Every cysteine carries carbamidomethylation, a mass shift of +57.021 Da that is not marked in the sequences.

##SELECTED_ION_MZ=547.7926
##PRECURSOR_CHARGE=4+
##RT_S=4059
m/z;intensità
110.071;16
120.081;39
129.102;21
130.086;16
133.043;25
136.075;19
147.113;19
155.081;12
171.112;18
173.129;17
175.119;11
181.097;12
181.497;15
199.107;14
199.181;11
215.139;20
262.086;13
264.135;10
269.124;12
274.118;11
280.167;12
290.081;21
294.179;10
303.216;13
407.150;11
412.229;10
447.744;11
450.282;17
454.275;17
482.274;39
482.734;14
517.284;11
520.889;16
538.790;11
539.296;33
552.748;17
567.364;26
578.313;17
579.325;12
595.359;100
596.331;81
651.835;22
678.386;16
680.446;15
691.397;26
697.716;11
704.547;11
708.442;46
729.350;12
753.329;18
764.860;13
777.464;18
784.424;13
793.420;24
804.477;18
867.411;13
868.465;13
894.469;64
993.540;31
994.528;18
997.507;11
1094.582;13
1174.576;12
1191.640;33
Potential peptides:
1. ERPVLLCEPTVTDVEFRK, confident
Molecular formula: C96H158N26O30S
Monoisotopic mass: 2187.1358 Da
Precursor error: +2.5 ppm
Explained intensity: 62%
Source protein: Actin-related protein ARP4A (ARP4A, S8F7M5)
Location: 257-274
Measured neutral mass: 2187.141 Da
Annotated peaks: 120.08 (imm F); 129.10 (y1-H2O); 130.09 (y1-NH3); 133.04 (imm C(cam)); 147.11 (y1); 171.11 (internal PT-CO); 181.10 (internal PT-H2O); 199.11 (internal PT); 262.09 (internal CE-CO); 269.12 (b2-NH3); 290.08 (internal CE); 303.22 (y2); 447.74 (y7++); 450.28 (y3); 482.27 (b4); 538.79 (b9-H2O++); 567.36 (a5); 579.33 (y4); 595.36 (b5); 596.33 (y10++); 651.84 (y11-H2O++); 678.39 (y5); 680.45 (a6); 708.44 (b6); 793.42 (y6); 868.47 (b7); 894.47 (y7); 993.54 (y8); 997.51 (b8); 1094.58 (b9); 1191.64 (y10)

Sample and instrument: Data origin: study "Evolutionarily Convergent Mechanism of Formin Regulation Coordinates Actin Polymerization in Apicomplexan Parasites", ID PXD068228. Sample source (organism): Toxoplasma gondii ME49. Sample conditions: strain: ME49; extract: in-gel tryptic digest. The digest was prepared with trypsin. MS used: Orbitrap Eclipse.